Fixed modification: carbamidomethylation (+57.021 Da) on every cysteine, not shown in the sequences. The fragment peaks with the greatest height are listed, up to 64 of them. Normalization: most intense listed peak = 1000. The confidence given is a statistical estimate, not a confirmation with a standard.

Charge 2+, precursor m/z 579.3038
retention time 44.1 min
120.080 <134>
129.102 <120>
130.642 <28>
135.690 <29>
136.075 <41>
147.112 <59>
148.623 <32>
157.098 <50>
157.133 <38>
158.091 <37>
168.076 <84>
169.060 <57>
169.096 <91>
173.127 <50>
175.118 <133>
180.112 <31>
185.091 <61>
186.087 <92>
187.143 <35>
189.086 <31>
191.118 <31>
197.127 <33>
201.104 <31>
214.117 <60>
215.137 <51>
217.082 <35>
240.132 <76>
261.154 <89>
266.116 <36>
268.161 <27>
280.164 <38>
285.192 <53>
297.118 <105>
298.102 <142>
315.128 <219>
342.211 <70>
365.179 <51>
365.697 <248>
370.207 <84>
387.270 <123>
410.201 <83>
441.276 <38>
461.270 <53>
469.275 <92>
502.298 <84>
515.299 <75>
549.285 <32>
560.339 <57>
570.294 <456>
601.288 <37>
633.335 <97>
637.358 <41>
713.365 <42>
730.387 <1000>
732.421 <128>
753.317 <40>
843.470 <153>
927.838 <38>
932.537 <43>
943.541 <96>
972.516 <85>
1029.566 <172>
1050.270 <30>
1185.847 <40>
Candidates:
- QGELPMDVLR (confidence 99%)
PTMs: none
Elemental formula: C49H84N14O16S
Mass error: +1.7 ppm
Explained intensity: 56%
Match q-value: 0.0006
Neutral mass: 1156.593 Da
Order taken from the database: Q1-G2, V8-L9
What each peak is:
120.080 <134> [n/a]
129.102 <120> [n/a]
130.642 <28> [n/a]
135.690 <29> [n/a]
136.075 <41> [n/a]
147.112 <59> [n/a]
148.623 <32> [n/a]
157.098 <50> [n/a]
157.133 <38> [n/a]
158.091 <37> [a2]
168.076 <84> [b2-H2O]
169.060 <57> [b2-NH3]
169.096 <91> [n/a]
173.127 <50> [n/a]
175.118 <133> [y1]
180.112 <31> [n/a]
185.091 <61> [n/a]
186.087 <92> [b2]
187.143 <35> [n/a]
189.086 <31> [n/a]
191.118 <31> [n/a]
197.127 <33> [n/a]
201.104 <31> [n/a]
214.117 <60> [n/a]
215.137 <51> [n/a]
217.082 <35> [n/a]
240.132 <76> [n/a]
261.154 <89> [n/a]
266.116 <36> [n/a]
268.161 <27> [n/a]
280.164 <38> [n/a]
285.192 <53> [n/a]
297.118 <105> [b3-H2O]
298.102 <142> [b3-NH3]
315.128 <219> [b3]
342.211 <70> [n/a]
365.179 <51> [n/a]
365.697 <248> [y6(2+)]
370.207 <84> [n/a]
387.270 <123> [y3]
410.201 <83> [b4-H2O]
441.276 <38> [n/a]
461.270 <53> [n/a]
469.275 <92> [n/a]
502.298 <84> [y4]
515.299 <75> [n/a]
549.285 <32> [n/a]
560.339 <57> [n/a]
570.294 <456> [prec-H2O(2+)]
601.288 <37> [n/a]
633.335 <97> [y5]
637.358 <41> [n/a]
713.365 <42> [y6-NH3]
730.387 <1000> [y6]
732.421 <128> [n/a]
753.317 <40> [b7-H2O]
843.470 <153> [y7]
927.838 <38> [n/a]
932.537 <43> [n/a]
943.541 <96> [n/a]
972.516 <85> [y8]
1029.566 <172> [n/a]
1050.270 <30> [n/a]
1185.847 <40> [n/a]

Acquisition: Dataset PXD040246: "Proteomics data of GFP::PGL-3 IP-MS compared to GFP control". Taxonomy: Caenorhabditis elegans. Recorded for this sample: material: embryos; treatment: heat stress (26 °C); extract: GFP-Trap immunoprecipitation. Peptides were generated by digestion with trypsin. Note that the data were acquired on Orbitrap Exploris 480 with HCD fragmentation.